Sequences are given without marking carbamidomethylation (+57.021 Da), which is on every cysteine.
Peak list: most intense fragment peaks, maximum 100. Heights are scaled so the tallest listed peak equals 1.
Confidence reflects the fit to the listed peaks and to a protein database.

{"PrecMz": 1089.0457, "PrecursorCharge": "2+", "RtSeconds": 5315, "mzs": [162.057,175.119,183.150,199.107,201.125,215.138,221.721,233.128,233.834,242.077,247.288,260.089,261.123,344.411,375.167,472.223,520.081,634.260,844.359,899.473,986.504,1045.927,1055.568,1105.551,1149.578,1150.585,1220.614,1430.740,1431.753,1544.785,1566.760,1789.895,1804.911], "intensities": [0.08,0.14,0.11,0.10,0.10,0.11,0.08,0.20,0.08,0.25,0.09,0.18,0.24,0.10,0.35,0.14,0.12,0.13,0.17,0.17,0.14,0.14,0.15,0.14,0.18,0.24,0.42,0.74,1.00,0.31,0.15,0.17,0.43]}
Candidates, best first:
1) GSDIPYNPLAYSYLFVAMR	99%
Formula: C102H149N23O28S
Matched intensity: 72%
Bond coverage: 9 of 18
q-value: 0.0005
Order not shown by the fragments: G1-D3, P5-Y6, P8-L9, Y13-M18
Peaks accounted for: 175.119 is y1; 233.128 is PY-CO internal; 242.077 is b3-H2O; 260.089 is b3; 261.123 is PY internal; 375.167 is PYN internal; 472.223 is PYNP internal; 899.473 is y7; 986.504 is y8; 1149.578 is y9; 1150.585 is y9 isotope; 1220.614 is y10; 1430.740 is y12; 1431.753 is y12 isotope; 1544.785 is y13; 1804.911 is y15

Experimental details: Proteolysis: trypsin. The peptide ions were fragmented by HCD.